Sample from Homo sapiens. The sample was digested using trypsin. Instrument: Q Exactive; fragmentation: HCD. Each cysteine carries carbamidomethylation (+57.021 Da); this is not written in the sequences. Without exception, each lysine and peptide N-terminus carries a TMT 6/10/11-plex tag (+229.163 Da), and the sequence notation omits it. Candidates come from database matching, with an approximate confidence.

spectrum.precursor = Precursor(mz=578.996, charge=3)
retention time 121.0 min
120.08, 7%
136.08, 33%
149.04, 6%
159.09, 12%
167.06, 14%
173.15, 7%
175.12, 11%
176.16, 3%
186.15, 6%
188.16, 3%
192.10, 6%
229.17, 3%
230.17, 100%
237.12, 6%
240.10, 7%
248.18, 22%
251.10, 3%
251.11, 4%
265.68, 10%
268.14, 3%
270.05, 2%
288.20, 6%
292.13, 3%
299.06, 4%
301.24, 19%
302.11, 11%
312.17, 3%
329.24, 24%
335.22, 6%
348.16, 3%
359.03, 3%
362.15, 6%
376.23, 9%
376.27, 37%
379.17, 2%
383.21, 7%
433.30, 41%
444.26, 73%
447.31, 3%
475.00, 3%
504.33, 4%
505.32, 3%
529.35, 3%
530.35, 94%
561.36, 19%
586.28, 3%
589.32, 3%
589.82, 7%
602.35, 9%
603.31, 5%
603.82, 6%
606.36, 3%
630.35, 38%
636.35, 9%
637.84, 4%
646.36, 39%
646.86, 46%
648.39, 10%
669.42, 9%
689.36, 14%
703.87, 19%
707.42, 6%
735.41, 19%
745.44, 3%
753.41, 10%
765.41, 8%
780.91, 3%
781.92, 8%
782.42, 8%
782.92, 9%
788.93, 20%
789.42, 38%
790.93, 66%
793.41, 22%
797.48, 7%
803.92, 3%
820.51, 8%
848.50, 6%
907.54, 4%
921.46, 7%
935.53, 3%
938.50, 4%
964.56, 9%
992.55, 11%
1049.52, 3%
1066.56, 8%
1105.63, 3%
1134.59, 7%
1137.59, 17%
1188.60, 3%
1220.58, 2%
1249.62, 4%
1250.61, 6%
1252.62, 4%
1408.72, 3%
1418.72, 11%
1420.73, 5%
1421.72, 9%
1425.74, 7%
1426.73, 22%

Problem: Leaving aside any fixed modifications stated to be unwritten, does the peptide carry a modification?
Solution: No, none.

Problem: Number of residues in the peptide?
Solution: The peptide is 10 residues long.

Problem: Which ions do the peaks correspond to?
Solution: 376.27 y1 +K; 433.30 y2 +G; 530.35 y3 +P; 265.68 y3^2+; 1105.63 y7; 646.36 y8^2+ +W; 703.87 y9^2+ +D; 329.24 b1 +V; 444.26 b2 +D; 630.35 b3 +W; 793.41 b4 +Y; 921.46 b5 +Q; 1049.52 b6 +Q; 603.31 b7^2+ +R; 669.42 y4-NH3; 335.22 y4-NH3^2+; 797.48 y5-NH3; 637.84 y8-NH3^2+; 1188.60 b7-NH3; 301.24 a1; 602.35 a3; 765.41 a4; 292.13 int YQ; 302.11 int DW; 136.08 imm Y; 159.09 imm W; 230.17 tag ion; 603.82 b7^2+ isotope; 646.86 y8^2+ isotope

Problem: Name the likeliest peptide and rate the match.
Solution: VDWYQQRPGK
How sure: near certain

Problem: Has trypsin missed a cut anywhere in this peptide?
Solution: None present.

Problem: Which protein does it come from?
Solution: Immunoglobulin lambda variable 9-49 (IGLV9-49, A0A0B4J1Y8), residues 52 to 61.

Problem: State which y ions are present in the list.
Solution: y1, y2, y3, y7, y8 and y9.

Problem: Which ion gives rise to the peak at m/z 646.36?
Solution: What appears at m/z 646.36 is y8^2+, namely the last 8 residues (WYQQRPGK), charge 2+.